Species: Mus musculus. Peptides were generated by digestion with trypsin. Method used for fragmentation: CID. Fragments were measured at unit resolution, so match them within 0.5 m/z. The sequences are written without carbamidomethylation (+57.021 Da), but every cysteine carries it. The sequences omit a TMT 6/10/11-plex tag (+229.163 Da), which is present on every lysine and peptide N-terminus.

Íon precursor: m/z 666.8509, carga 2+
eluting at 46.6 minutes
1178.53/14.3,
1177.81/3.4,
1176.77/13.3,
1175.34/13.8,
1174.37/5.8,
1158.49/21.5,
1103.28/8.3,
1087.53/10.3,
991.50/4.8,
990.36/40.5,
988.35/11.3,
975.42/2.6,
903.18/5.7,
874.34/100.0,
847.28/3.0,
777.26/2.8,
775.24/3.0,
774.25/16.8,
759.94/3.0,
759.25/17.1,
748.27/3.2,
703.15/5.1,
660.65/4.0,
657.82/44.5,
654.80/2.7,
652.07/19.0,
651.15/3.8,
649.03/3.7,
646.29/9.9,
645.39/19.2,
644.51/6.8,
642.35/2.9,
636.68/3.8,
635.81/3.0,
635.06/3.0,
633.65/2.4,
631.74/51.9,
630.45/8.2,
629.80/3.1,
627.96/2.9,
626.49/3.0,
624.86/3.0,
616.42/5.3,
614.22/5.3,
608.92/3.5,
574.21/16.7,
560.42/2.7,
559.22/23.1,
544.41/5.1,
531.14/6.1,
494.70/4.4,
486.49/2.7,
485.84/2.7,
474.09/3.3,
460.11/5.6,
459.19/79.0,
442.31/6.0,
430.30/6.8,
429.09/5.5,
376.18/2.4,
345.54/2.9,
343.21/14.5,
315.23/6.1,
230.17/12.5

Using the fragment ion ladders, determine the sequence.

Precursor m/z 666.8509, charge 2+, neutral mass 1331.687 Da.

y ions read from the C-terminal end; the starting point is water plus a proton (19.018):
y(n) 459.19: +440.17 = a gap, not read here
y(n) 574.21: +115.02 = D
y(n) 774.25: +200.04 = a gap that could be A + E, or L/I + S, or T + V
y(n) 990.36: +216.11 = a gap that could be D + T, or E + S
MH+ exceeds the last y ion by 342.33, corresponding to L/I with the terminal +229.16

Starting from a proton (1.007), the b series reads from the N-terminus:
b1 343.21: +342.20 = L/I with the terminal +229.16
b2 430.30: +87.09 = S
b3 559.22: +128.92 = E
b4 630.45: +71.23 = A
b5 759.25: +128.80 = E
b6 874.34: +115.09 = D
b7 988.35: +114.01 = N
b8 1087.53: +99.18 = V
b9 1158.49: +70.96 = A
Remaining mass between the last b ion and MH+ - H2O: 156.19 = R

With a calculated mass of 1331.688 Da, LSEAEDNVAR is the matched peptide. Note that the steps do not separate L from I.

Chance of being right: 0.99
Ion assignments: a1 315.23; b1 343.21; b2 430.30; y4 459.19; y4 isotope 460.11; b3 559.22; b3 isotope 560.42; y5 574.21; b4 630.45; precursor-H2O 2+ 657.82; b5 759.25; y7 774.25; y7 isotope 775.24; b6 874.34; b7 988.35; y9 990.36; y9 isotope 991.50; b8 1087.53; b9 1158.49